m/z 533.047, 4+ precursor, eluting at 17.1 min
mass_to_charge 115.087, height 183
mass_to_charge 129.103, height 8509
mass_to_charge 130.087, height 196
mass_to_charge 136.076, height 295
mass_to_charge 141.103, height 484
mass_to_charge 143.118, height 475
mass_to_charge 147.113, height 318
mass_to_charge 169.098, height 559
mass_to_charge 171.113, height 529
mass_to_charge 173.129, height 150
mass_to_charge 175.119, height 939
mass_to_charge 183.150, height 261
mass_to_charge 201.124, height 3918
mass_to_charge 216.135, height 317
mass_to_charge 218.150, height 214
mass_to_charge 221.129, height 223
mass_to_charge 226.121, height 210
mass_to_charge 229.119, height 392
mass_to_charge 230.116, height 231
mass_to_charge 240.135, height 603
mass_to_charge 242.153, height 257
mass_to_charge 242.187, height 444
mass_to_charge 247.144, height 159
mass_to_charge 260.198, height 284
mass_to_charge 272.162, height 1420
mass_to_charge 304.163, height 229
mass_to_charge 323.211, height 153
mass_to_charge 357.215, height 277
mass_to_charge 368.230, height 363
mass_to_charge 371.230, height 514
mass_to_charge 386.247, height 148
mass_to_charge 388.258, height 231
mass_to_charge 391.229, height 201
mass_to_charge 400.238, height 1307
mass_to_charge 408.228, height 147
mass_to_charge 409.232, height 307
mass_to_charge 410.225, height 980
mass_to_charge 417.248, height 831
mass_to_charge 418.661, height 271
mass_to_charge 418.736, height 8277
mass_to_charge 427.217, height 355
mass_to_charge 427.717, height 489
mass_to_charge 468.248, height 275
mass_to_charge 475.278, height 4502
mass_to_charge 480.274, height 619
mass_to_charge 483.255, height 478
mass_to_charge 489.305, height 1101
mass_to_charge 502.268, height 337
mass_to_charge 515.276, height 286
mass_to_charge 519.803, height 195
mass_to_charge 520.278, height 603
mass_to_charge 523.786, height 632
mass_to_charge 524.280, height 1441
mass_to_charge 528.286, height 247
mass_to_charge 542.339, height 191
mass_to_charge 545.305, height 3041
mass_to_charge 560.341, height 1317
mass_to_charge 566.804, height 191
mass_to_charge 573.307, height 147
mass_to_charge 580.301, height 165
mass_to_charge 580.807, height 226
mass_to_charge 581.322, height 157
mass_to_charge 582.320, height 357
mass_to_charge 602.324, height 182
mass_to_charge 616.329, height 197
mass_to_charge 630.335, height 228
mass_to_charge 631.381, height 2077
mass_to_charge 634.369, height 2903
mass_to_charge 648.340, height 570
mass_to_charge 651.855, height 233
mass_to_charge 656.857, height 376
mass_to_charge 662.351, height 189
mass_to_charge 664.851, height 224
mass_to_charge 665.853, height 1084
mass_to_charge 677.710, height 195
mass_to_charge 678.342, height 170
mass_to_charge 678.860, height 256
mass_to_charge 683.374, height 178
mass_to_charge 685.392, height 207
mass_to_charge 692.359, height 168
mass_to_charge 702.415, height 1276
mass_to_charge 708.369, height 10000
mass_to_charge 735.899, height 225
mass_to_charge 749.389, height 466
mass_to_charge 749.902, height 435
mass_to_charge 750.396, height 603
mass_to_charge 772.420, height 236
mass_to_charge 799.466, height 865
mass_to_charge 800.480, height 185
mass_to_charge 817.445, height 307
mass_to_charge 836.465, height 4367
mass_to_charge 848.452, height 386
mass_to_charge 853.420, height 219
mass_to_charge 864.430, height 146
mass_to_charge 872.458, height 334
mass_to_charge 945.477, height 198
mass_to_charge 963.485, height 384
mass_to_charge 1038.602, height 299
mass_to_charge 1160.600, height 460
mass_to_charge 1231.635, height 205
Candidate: VASKFDTVDKPAAPAAATQLK
Assignment confidence: 99%
Chemical formula: C95H157N25O30
Calculated mass: 2128.1528 Da
Bonds covered: 16 of 20
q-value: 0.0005
Protein: S-layer protein (slp, Q6M088)
Protein's organism: Methanococcus maripaludis
Cleavage: one end was not made by the enzyme
Annotated peaks:
m/z 129.103: y1-H2O
m/z 130.087: y1-NH3
m/z 143.118: a2
m/z 147.113: y1
m/z 171.113: b2
m/z 240.135: b3-H2O
m/z 242.187: y2-H2O
m/z 260.198: y2
m/z 272.162: y5-NH3(2+)
m/z 368.230: b4-H2O
m/z 371.230: y3-NH3
m/z 386.247: b4
m/z 388.258: y3
m/z 391.229: y8-H2O(2+)
m/z 400.238: y8(2+)
m/z 408.228: int(PAAPA)
m/z 489.305: y4
m/z 519.803: y11(2+)
m/z 542.339: y5-H2O
m/z 560.341: y5
m/z 630.335: b12(2+)
m/z 631.381: y6
m/z 648.340: b6
m/z 656.857: b13-H2O(2+)
m/z 665.853: b13(2+)
m/z 685.392: y7-NH3
m/z 702.415: y7
m/z 749.389: b7
m/z 749.902: b15(2+)
m/z 799.466: y8
m/z 848.452: b8
m/z 872.458: y17(2+)
m/z 945.477: b9-H2O
m/z 963.485: b9
m/z 1038.602: y11

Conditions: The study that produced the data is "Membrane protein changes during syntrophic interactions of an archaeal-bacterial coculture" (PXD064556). The study's record names Nitratidesulfovibrio vulgaris str. Hildenborough and Methanococcus maripaludis S2. The sample: treatment: monoculture; material: whole cells; medium: CCMA medium, anaerobic, 37 °C; time: stationary phase. Proteolysis was carried out with trypsin. Instrument: Orbitrap Exploris 480, HCD.